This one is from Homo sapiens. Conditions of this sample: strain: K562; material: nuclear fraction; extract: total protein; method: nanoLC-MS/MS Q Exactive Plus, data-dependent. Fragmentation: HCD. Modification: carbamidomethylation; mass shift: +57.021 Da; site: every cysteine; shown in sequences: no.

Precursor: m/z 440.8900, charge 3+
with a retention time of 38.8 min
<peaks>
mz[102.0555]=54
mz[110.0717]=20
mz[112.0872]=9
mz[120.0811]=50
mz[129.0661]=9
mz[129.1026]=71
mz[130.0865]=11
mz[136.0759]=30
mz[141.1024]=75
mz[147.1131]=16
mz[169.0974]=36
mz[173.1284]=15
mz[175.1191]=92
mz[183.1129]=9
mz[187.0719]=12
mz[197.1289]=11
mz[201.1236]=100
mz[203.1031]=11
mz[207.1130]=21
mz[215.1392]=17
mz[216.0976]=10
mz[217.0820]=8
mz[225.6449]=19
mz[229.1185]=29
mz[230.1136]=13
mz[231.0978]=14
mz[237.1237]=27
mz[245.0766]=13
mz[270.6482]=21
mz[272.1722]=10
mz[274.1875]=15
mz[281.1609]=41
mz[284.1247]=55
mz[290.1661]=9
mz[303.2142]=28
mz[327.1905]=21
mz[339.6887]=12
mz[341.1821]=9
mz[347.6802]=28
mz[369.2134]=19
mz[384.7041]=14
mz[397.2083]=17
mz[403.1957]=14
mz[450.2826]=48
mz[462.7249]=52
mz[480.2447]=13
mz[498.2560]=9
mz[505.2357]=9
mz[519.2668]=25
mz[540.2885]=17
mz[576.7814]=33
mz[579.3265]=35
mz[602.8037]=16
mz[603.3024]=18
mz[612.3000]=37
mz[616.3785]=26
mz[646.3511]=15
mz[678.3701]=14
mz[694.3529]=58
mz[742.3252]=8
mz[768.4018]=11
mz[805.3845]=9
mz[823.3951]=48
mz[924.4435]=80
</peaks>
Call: PADITEDEFKR - high
Chemical formula: C57H89N15O21
Error: +9.4 ppm
Explained intensity: 72%
Measured neutral mass: 1319.648 Da
Stretches of unproven order: none
Explained peaks: int(DI-CO) 201.1236; y1 175.1191; y7 924.4435; a2 141.1024; y5 694.3529; b3 284.1247; imm(E) 102.0555; y7^2 462.7249; imm(F) 120.0811; y3 450.2826; y6 823.3951; y4-H2O^2 281.1609; y10^2 612.3000; b2 169.0974; y4 579.3265; y9^2 576.7814; int(DI) 229.1185; y2 303.2142; y5^2 347.6802; y8^2 519.2668; a4 369.2134; y3^2 225.6449; b4 397.2083; int(IT) 215.1392; int(TE) 231.0978; y6-H2O^2 403.1957; int(ED) 245.0766; b5-H2O 480.2447; int(AD) 187.0719; int(TE-CO) 203.1031; int(IT-H2O) 197.1289; y4^2 290.1661; b5 498.2560; y6-H2O 805.3845; imm(R-NH3) 112.0872; int(ED-CO) 217.0820; b7 742.3252